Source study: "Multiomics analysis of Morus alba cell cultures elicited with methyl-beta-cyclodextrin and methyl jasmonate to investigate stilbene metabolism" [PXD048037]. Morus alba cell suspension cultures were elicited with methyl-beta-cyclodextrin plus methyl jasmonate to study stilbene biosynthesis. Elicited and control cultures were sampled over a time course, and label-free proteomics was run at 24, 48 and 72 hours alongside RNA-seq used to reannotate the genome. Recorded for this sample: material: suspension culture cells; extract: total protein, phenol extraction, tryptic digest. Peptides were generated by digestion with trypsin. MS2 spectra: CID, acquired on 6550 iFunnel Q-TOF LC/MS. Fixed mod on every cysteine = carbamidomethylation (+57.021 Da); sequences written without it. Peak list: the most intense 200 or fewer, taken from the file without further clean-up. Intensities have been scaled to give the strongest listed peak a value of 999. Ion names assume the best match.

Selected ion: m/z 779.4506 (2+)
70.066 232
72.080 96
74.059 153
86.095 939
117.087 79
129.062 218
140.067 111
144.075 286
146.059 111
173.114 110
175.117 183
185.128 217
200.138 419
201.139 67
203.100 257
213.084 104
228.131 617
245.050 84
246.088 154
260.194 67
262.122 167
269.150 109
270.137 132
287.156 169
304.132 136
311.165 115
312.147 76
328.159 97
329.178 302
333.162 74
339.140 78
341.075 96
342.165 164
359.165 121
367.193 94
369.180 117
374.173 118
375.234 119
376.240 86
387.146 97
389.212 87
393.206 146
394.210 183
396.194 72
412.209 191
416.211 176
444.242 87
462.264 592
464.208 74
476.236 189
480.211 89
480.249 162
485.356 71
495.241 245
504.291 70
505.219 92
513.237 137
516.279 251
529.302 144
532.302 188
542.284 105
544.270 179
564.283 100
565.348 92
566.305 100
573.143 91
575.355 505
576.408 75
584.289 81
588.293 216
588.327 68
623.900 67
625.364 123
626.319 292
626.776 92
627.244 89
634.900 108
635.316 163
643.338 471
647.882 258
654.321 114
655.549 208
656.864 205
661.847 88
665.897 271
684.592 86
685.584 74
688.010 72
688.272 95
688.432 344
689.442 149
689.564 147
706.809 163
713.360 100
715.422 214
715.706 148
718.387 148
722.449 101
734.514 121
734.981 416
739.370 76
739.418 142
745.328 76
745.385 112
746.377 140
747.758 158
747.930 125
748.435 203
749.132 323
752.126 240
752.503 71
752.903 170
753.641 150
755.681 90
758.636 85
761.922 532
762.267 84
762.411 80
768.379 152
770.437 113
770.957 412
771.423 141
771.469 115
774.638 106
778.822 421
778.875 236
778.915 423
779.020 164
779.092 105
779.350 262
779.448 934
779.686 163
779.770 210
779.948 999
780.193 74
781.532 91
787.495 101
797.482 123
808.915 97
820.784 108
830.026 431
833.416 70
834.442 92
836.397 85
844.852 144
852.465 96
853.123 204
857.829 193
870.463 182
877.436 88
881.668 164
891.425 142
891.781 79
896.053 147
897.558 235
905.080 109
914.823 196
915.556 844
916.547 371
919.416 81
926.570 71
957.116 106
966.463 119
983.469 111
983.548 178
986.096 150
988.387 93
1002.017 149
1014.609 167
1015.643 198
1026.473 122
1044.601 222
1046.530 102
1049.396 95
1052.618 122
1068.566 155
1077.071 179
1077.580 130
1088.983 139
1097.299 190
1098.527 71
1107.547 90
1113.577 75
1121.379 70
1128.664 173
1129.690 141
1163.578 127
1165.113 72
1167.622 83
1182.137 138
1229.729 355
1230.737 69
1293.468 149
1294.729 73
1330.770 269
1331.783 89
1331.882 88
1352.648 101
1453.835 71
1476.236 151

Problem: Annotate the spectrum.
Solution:
72.080	imm V
74.059	imm T
86.095	imm L/I
175.117	y1
200.138	a2
201.139	a2 M+1
228.131	b2
311.165	b3-H2O
329.178	b3
375.234	y3
412.209	b4-H2O
416.211	internal TTNV
462.264	y4
516.279	a5
544.270	b5
575.355	y5
626.319	b6-NH3
643.338	b6
665.897	y12(2+)
688.432	y6
689.442	y6 M+1
770.437	p-H2O(2+)
779.448	p(2+)
779.948	p(2+) M+1
787.495	y7
852.465	b8-H2O
870.463	b8
897.558	y8-H2O
915.556	y8
983.548	b9
1014.609	y9
1128.664	y10
1229.729	y11
1230.737	y11 M+1
1330.770	y12
1331.783	y12 M+1

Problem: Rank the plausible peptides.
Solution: NLTTNVQVILSSLR
Estimated probability: 99%

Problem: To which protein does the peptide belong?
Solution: La-related protein 1B (L484_016028, W9RMM6, Morus notabilis), residues 443 to 456.